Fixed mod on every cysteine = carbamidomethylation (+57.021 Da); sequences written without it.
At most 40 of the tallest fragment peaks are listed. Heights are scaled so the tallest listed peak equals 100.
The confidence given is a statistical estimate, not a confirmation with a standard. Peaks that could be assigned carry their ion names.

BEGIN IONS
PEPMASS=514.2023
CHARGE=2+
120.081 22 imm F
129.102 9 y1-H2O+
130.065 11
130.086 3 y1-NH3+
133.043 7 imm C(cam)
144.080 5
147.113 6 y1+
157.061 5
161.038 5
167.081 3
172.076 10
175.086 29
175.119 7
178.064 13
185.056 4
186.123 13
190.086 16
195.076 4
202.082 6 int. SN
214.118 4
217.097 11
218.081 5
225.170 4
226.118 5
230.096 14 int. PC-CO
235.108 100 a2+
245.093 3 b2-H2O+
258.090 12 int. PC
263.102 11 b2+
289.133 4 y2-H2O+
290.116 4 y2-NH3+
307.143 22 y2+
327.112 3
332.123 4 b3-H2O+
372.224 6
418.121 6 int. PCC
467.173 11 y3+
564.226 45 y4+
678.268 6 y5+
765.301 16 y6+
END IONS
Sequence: DFSNPCCK (99%)
Bond coverage: 6 of 7 | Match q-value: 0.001 | Order not shown by the fragments: D1-F2

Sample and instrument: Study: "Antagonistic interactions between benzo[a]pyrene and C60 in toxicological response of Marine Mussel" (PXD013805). The material is from Mytilus galloprovincialis. Conditions of this sample: material: digestive gland. Protease used: trypsin. Instrument of acquisition: LTQ Orbitrap Velos.